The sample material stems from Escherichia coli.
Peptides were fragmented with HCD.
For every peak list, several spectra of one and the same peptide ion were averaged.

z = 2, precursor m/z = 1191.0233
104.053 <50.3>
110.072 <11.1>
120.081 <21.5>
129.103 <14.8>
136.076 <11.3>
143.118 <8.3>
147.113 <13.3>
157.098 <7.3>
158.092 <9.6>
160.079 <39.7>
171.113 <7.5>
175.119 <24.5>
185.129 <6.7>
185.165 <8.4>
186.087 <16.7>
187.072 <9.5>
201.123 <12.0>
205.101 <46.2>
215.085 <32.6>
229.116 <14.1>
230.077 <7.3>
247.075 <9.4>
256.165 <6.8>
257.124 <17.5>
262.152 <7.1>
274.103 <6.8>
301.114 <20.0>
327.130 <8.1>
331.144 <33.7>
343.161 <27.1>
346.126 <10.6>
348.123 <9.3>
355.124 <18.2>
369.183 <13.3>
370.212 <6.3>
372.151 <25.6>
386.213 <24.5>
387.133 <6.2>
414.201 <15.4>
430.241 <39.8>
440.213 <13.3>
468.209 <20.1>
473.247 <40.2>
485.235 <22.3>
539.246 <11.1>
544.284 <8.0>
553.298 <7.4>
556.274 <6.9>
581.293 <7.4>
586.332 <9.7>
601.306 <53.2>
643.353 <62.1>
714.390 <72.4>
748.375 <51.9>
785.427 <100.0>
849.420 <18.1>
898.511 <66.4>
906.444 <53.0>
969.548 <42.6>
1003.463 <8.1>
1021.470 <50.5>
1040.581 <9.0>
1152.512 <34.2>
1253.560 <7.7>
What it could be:
1) VAEKMM[+15.9949]QFM[+15.9949]TMDGTFGNPASR (confidence 70%)
2) VAEKM[+15.9949]MQFM[+15.9949]TMDGTFGNPASR (confidence 15%)
3) VAEKM[+15.9949]M[+15.9949]QFMTMDGTFGNPASR (confidence 10%)
Marked peaks (first sequence):
104.05: imm. M
120.08: imm. F
143.12: a2
158.09: y1-NH3
171.11: b2
175.12: y1
262.15: y2
274.10: internal DGT
348.12: internal TMD
430.24: y4
544.28: y5
601.31: y6
748.38: y7
849.42: y8
906.44: y9
1003.46: y10-H2O
1021.47: y10
1152.51: y11
1253.56: y12